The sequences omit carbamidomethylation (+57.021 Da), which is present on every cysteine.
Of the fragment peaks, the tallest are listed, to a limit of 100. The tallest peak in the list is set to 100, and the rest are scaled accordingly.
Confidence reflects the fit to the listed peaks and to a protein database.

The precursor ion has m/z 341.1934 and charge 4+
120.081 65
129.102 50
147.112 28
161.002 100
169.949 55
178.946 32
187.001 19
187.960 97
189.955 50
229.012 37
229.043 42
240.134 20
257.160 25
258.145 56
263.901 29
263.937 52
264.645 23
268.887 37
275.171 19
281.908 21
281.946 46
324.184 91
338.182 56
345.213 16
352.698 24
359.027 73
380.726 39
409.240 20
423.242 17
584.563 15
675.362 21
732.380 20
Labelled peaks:
F immonium	120.081
y2-NH3	258.145
b5++	338.182
y1-H2O	129.102
y1	147.112
y2-H2O	257.160
b4++	264.645
b5	675.362
y2	275.171
b7++	423.242
Best match: KRNEFLGELQK [98%]
PTMs: none | Share of listed intensity explained: 28% | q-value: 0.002 | Observed mass: 1360.744 Da

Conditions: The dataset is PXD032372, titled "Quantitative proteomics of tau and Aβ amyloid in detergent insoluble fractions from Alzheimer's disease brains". Source species: Homo sapiens. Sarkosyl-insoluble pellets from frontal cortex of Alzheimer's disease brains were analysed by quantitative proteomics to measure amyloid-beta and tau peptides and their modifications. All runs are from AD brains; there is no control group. Recorded for this sample: material: frontal cortex; clinical group: Alzheimer's disease. Cleavage enzyme: Lys-N. For these measurements the instrument was Orbitrap Eclipse and fragmentation was done by HCD.